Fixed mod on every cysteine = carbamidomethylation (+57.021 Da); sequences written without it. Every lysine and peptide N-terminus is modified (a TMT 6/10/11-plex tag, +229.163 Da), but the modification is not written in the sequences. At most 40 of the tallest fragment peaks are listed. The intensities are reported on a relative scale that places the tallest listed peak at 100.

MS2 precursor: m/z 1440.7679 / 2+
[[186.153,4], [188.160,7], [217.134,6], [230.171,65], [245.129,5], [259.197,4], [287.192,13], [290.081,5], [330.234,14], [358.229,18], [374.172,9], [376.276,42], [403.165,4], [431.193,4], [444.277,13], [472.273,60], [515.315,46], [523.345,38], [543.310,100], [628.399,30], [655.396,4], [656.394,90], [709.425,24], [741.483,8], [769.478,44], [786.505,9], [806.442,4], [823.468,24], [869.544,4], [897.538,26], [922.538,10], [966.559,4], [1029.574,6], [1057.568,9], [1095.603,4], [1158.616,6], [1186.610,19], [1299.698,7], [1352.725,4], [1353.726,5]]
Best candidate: GANALLQCEIAGTGPFEVNWFK - confident, 99%
PTMs: only the fixed ones | Elemental formula: C126[13C]8H204N30[15N]2O36S | Precursor mass error: +5.8 ppm | Bond coverage: 16 of 21 | Protein's organism: Mus musculus | Observed mass: 2879.521 Da
Matched peaks:
int PF-CO 217.134
whole tag 230.171
int PF 245.129
a1 259.197
b1 287.192
int CE 290.081
a2 330.234
b2 358.229
int PFE 374.172
y1 376.276
int CEI 403.165
int GPFE 431.193
a3 444.277
b3 472.273
a4 515.315
y2 523.345
b4 543.310
a5 628.399
b5 656.394
y3 709.425
a6 741.483
b6 769.478
y4-NH3 806.442
y4 823.468
a7 869.544
b7 897.538
y5 922.538
a8 1029.574
b8 1057.568
a9 1158.616
b9 1186.610
b10 1299.698
y9 1352.725
y9 13C 1353.726

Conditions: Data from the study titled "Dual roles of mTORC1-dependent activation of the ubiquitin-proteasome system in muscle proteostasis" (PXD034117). Species sampled: Mus musculus. Conditions of this sample: material: skeletal muscle. Proteolysis: trypsin. Spectrometer: Q Exactive HF.